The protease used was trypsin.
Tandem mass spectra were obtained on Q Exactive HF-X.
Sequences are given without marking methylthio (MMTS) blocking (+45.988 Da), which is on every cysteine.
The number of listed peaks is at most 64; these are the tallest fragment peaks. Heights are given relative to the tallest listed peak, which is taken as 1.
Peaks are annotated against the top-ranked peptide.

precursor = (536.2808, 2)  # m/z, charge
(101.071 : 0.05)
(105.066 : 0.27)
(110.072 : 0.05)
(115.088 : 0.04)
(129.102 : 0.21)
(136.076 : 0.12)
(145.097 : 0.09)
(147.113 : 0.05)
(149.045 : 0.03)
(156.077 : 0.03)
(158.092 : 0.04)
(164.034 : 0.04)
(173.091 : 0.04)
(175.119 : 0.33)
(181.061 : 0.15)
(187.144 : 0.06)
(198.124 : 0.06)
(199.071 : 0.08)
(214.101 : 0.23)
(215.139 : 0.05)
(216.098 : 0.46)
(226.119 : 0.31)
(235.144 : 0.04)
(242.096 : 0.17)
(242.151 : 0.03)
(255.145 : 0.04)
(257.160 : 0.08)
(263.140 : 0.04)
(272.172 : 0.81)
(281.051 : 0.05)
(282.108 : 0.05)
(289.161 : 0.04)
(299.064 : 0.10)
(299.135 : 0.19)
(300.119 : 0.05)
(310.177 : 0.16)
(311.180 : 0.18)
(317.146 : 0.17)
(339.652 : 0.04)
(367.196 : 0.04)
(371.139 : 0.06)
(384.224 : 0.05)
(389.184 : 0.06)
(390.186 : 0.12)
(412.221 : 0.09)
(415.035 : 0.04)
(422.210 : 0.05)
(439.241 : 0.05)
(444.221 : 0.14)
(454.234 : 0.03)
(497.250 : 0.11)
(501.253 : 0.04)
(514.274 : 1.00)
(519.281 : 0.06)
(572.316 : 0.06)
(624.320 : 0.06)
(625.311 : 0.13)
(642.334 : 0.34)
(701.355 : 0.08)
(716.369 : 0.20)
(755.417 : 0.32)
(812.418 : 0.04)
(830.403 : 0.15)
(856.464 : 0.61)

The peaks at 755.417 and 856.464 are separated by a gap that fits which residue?
Gap of 101.047 observed, consistent with residue mass 101.048 for threonine (T).

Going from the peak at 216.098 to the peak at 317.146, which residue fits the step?
A gap of 101.048 fits threonine (T), residue mass 101.048.

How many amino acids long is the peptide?
9 residues in total.

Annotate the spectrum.
175.119 = y1 +R, 289.161 = y2 +N, 514.274 = y4 +PQ, 642.334 = y5 +Q, 755.417 = y6 +L, 856.464 = y7 +T, 216.098 = b2 +SQ, 317.146 = b3 +T, 158.092 = y1-NH3, 497.250 = y4-NH3, 625.311 = y5-NH3, 199.071 = b2-NH3, 299.135 = b3-H2O, 300.119 = b3-NH3, 412.221 = b4-H2O, 187.144 = TL-CO internal, 198.124 = QP-CO internal, 215.139 = TL internal, 226.119 = QP internal, 242.151 = LQ internal, 101.071 = imm(Q)

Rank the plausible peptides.
SQTLQPQNR
How sure: 0.99

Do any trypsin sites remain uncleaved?
No site was missed.

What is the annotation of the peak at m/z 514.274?
The peak at m/z 514.274 is y4: the last 4 residues (PQNR), charge 1+.

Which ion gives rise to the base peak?
mz=514.274; ion=y4; description=the last 4 residues (PQNR), charge 1+

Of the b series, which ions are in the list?
b2 and b3.